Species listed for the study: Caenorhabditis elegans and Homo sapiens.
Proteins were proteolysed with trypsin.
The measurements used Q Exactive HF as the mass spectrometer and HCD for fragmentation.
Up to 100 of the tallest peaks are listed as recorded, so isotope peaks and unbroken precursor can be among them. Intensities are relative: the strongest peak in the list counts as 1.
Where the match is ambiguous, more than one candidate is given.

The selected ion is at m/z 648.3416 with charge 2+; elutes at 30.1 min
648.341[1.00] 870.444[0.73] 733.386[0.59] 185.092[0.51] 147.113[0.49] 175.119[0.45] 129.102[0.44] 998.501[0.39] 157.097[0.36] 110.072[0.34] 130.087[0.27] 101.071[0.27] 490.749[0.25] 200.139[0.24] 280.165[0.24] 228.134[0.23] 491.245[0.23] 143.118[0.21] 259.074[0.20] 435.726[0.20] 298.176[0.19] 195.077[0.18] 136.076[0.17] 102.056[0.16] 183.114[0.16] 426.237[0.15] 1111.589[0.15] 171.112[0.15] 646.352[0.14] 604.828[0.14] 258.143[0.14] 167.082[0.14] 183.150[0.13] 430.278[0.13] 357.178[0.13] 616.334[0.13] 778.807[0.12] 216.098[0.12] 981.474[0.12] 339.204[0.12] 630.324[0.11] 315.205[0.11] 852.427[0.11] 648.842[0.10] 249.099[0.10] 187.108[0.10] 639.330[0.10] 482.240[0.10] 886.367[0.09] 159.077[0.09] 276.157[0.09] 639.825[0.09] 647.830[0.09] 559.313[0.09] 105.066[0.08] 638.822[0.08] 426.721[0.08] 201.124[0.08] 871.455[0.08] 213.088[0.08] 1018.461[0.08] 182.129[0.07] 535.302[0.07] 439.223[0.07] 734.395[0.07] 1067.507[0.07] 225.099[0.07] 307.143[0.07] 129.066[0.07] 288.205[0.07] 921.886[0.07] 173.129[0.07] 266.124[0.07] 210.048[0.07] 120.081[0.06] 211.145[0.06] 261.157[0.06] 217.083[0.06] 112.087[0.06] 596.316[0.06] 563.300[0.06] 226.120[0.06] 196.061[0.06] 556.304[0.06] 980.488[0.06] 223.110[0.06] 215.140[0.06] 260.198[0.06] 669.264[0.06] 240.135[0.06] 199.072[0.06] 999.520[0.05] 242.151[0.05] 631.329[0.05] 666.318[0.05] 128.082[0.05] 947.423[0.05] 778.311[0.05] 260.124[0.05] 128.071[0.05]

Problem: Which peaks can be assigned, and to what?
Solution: 101.071 (imm(Q)), 102.056 (imm(E)), 110.072 (imm(H)), 112.087 (imm(R-NH3)), 157.097 (a2), 167.082 (b2-H2O), 175.119 (y1), 183.150 (internal PI-CO), 185.092 (b2), 199.072 (internal SE-H2O), 211.145 (internal PI), 217.083 (internal SE), 225.099 (internal HS), 242.151 (internal IQ), 266.124 (internal QH), 280.165 (b3-H2O), 288.205 (y2), 298.176 (b3), 339.204 (internal PIQ), 426.237 (b4), 426.721 (y8-H2O^2), 430.278 (y4), 435.726 (y8^2), 490.749 (y9-H2O^2), 535.302 (a5), 556.304 (y10^2), 559.313 (y5), 563.300 (b5), 596.316 (y11-NH3^2), 604.828 (y11^2), 639.330 (parent-H2O^2), 639.825 (parent-H2O^2+i), 646.352 (y6), 648.341 (parent^2), 648.842 (parent^2+i), 733.386 (y7), 734.395 (y7+i), 852.427 (y8-H2O), 870.444 (y8), 871.455 (y8+i), 980.488 (y9-H2O), 981.474 (y9-NH3), 998.501 (y9), 1111.589 (y10)

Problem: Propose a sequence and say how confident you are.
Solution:
1. SPIQHSSEAAIR	99%

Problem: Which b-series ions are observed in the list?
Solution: b2, b3, b4 and b5.